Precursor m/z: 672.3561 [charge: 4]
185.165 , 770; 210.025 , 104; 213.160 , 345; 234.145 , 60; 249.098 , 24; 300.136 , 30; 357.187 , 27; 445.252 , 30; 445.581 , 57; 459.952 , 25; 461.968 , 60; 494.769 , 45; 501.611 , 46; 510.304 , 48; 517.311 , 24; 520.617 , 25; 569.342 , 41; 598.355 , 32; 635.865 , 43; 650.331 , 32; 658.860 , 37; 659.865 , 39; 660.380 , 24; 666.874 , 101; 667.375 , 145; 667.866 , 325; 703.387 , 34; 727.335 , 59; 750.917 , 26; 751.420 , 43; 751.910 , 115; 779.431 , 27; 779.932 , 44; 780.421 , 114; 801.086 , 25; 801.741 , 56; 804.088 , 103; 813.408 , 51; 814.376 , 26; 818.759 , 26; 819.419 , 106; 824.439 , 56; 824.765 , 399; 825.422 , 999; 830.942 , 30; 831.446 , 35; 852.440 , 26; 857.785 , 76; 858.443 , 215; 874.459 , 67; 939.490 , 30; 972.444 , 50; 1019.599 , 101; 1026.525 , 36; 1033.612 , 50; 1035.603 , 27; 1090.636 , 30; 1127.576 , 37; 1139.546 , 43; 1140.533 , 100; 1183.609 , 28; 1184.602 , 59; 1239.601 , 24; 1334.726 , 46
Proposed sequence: IVAERPGTN(deam)STGPAPM(ox)APPRAPGPLSK [90%]
PTMs: deamidation on N9 and oxidation on M16
Formula: C116H192N34O37S
Error: +1.7 ppm
Backbone bonds with an ion: 14 of 26
From protein: Transcription intermediary factor 1-beta (TRIM28, Q13263)
Position in protein: 408-434
Species: Homo sapiens
Observed mass: 2685.395 Da
Residues the ladder does not order: E4-R5, P6-N9, P15-M16, P18-A21, P22-L25, S26-K27
Fragment matches: {"185.165": "a2", "213.160": "b2", "234.145": "y2", "357.187": "int(AER)", "445.581": "y13 3+", "501.611": "y15 3+", "510.304": "y10 2+", "520.617": "y16 3+", "569.342": "b5", "598.355": "y6", "635.865": "y13-CH4SO 2+", "658.860": "y13-H2O 2+", "667.866": "y13 2+", "703.387": "y14 2+", "751.910": "y15 2+", "780.421": "y16 2+", "801.741": "y24 3+", "825.422": "y25 3+", "830.942": "y17 2+", "831.446": "y17 2+ M+1", "858.443": "y26 3+", "874.459": "y18 2+", "939.490": "b9", "1019.599": "y10", "1026.525": "b10", "1090.636": "y11", "1127.576": "b11", "1184.602": "b12", "1334.726": "y13"}

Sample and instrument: This one is from Homo sapiens. Sample details: strain: HEK293T; material: cells; genotype: FLAG-KAP1 overexpression. Proteins were cut into peptides with trypsin. Tandem mass spectra were obtained on Q Exactive by means of HCD fragmentation.